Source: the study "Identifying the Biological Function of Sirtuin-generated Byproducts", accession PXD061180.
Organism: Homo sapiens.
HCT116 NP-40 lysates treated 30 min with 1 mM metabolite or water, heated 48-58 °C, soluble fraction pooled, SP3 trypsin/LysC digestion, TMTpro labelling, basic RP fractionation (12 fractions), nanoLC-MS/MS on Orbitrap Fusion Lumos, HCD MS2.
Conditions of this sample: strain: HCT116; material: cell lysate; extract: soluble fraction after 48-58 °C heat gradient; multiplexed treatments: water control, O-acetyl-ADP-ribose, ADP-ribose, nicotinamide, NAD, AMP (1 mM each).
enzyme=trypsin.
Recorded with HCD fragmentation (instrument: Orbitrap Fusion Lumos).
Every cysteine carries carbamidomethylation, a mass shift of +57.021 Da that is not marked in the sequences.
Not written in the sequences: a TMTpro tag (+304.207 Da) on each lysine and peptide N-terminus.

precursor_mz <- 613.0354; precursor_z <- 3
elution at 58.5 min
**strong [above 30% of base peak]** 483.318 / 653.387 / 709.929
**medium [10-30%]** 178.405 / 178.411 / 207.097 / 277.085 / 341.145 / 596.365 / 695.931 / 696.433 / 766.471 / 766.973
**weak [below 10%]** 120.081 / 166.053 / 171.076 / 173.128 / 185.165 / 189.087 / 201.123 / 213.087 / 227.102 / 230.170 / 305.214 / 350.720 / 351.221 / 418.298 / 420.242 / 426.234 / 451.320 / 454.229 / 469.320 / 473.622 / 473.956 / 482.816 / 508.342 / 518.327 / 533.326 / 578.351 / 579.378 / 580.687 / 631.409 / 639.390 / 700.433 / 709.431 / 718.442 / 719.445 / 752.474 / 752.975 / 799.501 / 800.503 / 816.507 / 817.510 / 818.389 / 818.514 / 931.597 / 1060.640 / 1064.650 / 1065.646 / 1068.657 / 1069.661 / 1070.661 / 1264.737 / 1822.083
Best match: DLKPENILVTS - 99%
Modifications: only the fixed ones
Molecular formula: C70[13C]14H143N15[15N]4O25
Monoisotopic mass: 1836.0854 Da
Error: -0.5 ppm
Bonds covered: 8 of 10
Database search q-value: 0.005
From protein: Cyclin-dependent kinase 4 (CDK4, P11802)
Location: 140-150
Protein's organism: Homo sapiens
Precursor neutral mass: 1836.084 Da
Order not shown by the fragments: P4-E5, T10-S11
Fragment annotation:
ion	m/z
y2	207.097
y10++	709.431
b1	420.242
b2	533.326
b3++	483.318
b5++	596.365
b6++	653.387
b7++	709.929
b8++	766.471
y2-H2O	189.087
y10-H2O++	700.433
internal VT-CO	173.128
internal VT	201.123
internal PE	227.102
internal PEN	341.145
internal PENI	454.229
tag ion	305.214
b8++ iso1	766.973